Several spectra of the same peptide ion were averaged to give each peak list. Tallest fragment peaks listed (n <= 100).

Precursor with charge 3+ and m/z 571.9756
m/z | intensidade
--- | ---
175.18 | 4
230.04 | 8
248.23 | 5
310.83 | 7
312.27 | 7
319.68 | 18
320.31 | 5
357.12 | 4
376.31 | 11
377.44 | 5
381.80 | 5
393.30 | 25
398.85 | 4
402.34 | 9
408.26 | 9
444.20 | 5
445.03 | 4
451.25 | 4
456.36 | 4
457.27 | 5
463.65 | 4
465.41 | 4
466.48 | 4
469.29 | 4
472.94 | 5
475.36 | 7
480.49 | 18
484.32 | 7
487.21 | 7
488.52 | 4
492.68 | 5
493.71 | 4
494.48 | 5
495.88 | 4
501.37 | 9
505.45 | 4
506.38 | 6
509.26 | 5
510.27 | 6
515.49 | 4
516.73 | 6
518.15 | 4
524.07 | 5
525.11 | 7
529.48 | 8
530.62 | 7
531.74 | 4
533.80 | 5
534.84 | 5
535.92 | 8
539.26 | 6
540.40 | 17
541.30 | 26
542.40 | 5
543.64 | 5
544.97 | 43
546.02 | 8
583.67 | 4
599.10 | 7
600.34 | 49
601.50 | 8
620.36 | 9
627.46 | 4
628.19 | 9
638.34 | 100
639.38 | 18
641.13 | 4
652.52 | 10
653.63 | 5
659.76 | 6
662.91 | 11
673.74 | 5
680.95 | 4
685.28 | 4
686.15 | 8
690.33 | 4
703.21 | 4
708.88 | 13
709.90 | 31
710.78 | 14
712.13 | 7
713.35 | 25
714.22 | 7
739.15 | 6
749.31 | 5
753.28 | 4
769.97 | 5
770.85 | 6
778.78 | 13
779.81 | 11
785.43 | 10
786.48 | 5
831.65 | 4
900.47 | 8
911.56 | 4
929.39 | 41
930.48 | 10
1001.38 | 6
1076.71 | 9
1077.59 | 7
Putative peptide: (+229.16)-VDGVITDFPGTAHR (almost certain)
Molecular formula: C73[13C]4H121N20[15N]O23
Theoretical neutral mass: 1712.9049 Da
Matched intensity: 43%
Cleavages seen: 10 of 13
Peak identities:
638.34	y6
600.34	b4
929.39	b7
541.30	y5
713.35	b5
393.30	y7²⁺
319.68	y6²⁺
639.38	y6+i
785.43	y7
930.48	b7+i
620.36	y6-H2O
501.37	y9²⁺ or b3
1076.71	b8
601.50	b4+i
900.47	y8
714.22	b5+i
484.32	y4
1077.59	b8+i
312.27	y2
444.20	b2
542.40	y5+i
175.18	y1

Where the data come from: The sample was sourced from Zea mays. The experiment used CID for fragmentation. Fragment m/z values are accurate only to about 0.5.